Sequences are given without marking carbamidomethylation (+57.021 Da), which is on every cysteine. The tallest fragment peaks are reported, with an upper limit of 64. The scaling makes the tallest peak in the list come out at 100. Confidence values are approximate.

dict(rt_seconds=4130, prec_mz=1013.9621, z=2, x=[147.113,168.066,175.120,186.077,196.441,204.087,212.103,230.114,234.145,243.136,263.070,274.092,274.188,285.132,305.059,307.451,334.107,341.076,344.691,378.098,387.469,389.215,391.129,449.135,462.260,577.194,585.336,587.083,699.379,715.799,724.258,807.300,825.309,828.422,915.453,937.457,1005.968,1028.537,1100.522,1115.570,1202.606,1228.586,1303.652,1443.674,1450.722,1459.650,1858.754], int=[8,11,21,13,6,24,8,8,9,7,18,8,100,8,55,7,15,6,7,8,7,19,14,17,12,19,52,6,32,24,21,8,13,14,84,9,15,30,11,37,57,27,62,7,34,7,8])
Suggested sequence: ADM(+15.99)DQFTSSISENPVDVR
Posterior probability: 0.99
Other candidates: none found
Elemental formula: C83H131N23O34S
Theoretical neutral mass: 2025.8949 Da
Precursor error: +7.2 ppm
Explained intensity: 69%
Bond coverage: 14 of 17
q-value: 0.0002
Observed mass: 2025.910 Da
Order not fixed by the main ion series: A1-M3, P14-V15
Explained peaks: 175.12: y1, 212.10: int(NP), 263.07: int(DM(+15.99)), 274.19: y2, 334.11: b3, 378.10: int(DM(+15.99)D), 389.22: y3, 391.13: int(M(+15.99)DQ), 449.14: b4, 577.19: b5, 585.34: y5, 699.38: y6, 724.26: b6, 807.30: b7-H2O, 825.31: b7, 828.42: y7, 915.45: y8, 1028.54: y9, 1115.57: y10, 1202.61: y11, 1303.65: y12, 1450.72: y13

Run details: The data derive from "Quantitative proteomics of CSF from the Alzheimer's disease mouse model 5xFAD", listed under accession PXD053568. The sample was prepared from Mus musculus. The enzyme used for digestion was trypsin. Fragment spectra were generated by HCD and measured on Q Exactive HF.